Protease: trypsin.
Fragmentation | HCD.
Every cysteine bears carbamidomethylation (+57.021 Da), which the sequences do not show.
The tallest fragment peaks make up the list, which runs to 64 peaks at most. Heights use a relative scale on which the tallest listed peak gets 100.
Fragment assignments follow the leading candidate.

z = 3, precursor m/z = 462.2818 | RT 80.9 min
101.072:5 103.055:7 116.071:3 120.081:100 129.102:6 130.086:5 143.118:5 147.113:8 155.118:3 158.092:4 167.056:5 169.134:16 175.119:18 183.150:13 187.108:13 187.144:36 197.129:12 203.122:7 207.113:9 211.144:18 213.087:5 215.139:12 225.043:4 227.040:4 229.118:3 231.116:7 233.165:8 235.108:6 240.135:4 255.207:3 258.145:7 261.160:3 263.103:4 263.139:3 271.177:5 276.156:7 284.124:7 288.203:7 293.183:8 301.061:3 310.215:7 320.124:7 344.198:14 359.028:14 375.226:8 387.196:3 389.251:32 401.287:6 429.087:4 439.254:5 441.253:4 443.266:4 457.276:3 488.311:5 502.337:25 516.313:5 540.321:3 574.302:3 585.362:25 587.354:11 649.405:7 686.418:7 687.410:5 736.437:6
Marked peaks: {"147.113": "y(1)", "276.156": "y(2)", "375.226": "y(3)", "488.311": "y(4)", "585.362": "y(5)", "293.183": "y(5)^2", "231.116": "b(2)", "344.198": "b(3)", "441.253": "b(4)", "540.321": "b(5)", "129.102": "y(1)-18", "130.086": "y(1)-17", "258.145": "y(2)-18", "203.122": "a(2)", "310.215": "LPV internal", "439.254": "PLVE internal", "120.081": "Imm-F"}
Assignment: VMLPVFLPLVEK, probability 0.99
Mods: none | Molecular formula: C68H113N13O15S | Monoisotopic mass: 1383.8200 Da | Error: +2.6 ppm | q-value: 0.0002 | Measured neutral mass: 1383.824 Da | Order taken from the database: V1-M2, F6-L7
Likely interfering peptide: TLFDGLSFITIR (3+), giving y(1) 175.119, b(2) 215.139, y(2) 288.203, y(3) 389.251, y(4) 502.337, y(5) 649.405, y(6) 736.437